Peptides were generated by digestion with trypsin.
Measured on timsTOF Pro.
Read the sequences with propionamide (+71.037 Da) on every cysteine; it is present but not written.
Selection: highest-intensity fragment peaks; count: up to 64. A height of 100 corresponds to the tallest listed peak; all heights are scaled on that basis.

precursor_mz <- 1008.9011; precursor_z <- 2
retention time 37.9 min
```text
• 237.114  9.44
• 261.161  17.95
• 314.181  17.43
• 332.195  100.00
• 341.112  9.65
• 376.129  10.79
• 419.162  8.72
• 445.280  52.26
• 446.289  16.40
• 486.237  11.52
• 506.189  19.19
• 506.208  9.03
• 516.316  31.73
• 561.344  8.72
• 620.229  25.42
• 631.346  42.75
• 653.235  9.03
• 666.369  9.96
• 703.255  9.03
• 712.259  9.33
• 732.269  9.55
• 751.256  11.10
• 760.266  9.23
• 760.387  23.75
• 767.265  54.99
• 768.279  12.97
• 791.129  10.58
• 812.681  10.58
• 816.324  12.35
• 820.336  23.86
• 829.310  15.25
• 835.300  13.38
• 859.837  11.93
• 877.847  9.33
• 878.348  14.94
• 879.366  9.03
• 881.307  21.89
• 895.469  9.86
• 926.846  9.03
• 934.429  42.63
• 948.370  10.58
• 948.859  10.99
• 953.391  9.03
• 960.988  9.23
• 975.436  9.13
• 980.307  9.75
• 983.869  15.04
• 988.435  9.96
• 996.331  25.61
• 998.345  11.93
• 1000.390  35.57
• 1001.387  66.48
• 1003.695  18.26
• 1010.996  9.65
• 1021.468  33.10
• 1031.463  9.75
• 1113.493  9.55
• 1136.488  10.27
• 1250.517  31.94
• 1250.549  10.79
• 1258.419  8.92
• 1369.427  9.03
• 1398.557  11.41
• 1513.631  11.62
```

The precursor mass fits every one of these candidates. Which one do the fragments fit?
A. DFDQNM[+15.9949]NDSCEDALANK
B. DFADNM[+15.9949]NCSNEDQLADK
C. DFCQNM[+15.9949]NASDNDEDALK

A, i.e. DFDQNM[+15.9949]NDSCEDALANK.

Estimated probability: 99%
Peak labels:
314.181: y3-H2O
332.195: y3
376.129: NM[+15.9949]N internal
445.280: y4
506.189: b4
516.316: y5
620.229: b5
631.346: y6
760.387: y7
767.265: b6
820.336: y14 2+
877.847: y15 2+
878.348: y15 2+ iso1
881.307: b7
934.429: y8
996.331: b8
1000.390: precursor-NH3 2+
1021.468: y9
1136.488: y10
1250.517: y11
1369.427: b11-NH3